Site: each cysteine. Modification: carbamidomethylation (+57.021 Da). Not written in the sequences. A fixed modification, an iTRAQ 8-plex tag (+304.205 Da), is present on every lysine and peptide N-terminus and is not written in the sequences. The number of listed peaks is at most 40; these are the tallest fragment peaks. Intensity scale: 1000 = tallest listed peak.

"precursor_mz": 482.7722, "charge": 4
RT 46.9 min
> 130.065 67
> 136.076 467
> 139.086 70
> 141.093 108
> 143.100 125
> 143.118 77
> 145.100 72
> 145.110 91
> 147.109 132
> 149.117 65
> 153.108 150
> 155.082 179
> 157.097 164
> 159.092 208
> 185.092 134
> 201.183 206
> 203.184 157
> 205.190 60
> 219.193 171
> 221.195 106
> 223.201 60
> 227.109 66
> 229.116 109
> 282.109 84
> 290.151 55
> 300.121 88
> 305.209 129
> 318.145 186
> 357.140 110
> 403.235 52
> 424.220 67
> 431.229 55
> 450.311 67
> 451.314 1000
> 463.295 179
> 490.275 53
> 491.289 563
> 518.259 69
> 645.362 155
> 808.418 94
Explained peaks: 451.314 (y1); 491.289 (b1); 645.362 (b3); 808.418 (b4); 403.235 (y5-H2O++); 463.295 (a1); 155.082 (int PG); 157.097 (int SP-CO); 185.092 (int SP); 282.109 (int PSD-H2O); 300.121 (int PSD); 318.145 (int PGY); 357.140 (int PSDG); 431.229 (int PGYL); 518.259 (int PGYLS); 136.076 (Imm-Y); 159.092 (Imm-W)
Candidates, best first:
1. WPGYLSPSDGIK (90%)
Calculated mass: 1927.0665 Da; Matched intensity: 63%; Residues whose order the peaks leave open: P2-G3, L5-I11

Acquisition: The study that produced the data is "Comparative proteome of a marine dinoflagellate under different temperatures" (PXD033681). This one is from Prorocentrum donghaiense. Conditions of this sample: material: cells; medium: K medium in filtered seawater (30 psu); itraq mix: 19, 22, 25 and 28 °C, two biological replicates each. Proteolysis: trypsin. Fragmentation was carried out by HCD, with Q Exactive as the instrument.